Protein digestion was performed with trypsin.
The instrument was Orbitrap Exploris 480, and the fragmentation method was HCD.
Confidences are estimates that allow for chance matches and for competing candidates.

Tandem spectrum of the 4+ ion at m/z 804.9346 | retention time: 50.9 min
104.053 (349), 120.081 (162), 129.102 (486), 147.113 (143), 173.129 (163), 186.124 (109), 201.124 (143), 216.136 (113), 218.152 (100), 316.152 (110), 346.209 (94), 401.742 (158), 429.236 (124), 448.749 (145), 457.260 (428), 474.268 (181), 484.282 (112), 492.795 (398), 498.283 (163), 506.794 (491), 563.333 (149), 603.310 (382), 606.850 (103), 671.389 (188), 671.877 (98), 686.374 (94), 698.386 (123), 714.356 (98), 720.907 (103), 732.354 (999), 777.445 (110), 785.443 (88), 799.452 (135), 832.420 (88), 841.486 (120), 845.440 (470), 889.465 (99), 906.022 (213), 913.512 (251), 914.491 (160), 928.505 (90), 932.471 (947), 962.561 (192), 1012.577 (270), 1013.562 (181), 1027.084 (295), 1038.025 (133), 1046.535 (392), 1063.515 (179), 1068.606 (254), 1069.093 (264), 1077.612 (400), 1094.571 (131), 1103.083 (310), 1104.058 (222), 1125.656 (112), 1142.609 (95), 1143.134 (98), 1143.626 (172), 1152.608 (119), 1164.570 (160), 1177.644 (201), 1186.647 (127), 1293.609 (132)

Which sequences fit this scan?
SKVKEVNQVISEVLKEIETMSLEEQQAK (near certain)

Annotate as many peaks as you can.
{"Imm-M": 104.053, "y1-H2O": 129.102, "y1": 147.113, "y2-NH3": 201.124, "b2": 216.136, "y2": 218.152, "int(SEV)": 316.152, "y3": 346.209, "int(VISE)": 429.236, "b8-NH3^2+": 448.749, "b8^2+": 457.260, "y4": 474.268, "b9-NH3^2+": 498.283, "b9^2+": 506.794, "b10^2+": 563.333, "y5": 603.310, "b11^2+": 606.850, "y6-H2O": 714.356, "b13^2+": 720.907, "y6": 732.354, "b14^2+": 777.445, "b7": 785.443, "y14^2+": 832.420, "b15^2+": 841.486, "y7": 845.440, "b16^2+": 906.022, "b8": 913.512, "y8": 932.471, "b17^2+": 962.561, "b9": 1012.577, "b18^2+": 1027.084, "y18-NH3^2+": 1038.025, "y18^2+": 1046.535, "y9": 1063.515, "b19-H2O^2+": 1068.606, "b19-NH3^2+": 1069.093, "b19^2+": 1077.612, "y19-NH3^2+": 1094.571, "y19^2+": 1103.083, "b10": 1125.656, "b20^2+": 1143.134, "b20^2+ 13C": 1143.626, "y20^2+": 1152.608, "y10": 1164.570, "b21-H2O^2+": 1177.644, "b21^2+": 1186.647, "y11": 1293.609}

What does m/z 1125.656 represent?
The annotation at m/z 1125.656 is b10, which stands for the first 10 residues (SKVKEVNQVI), charge 1+.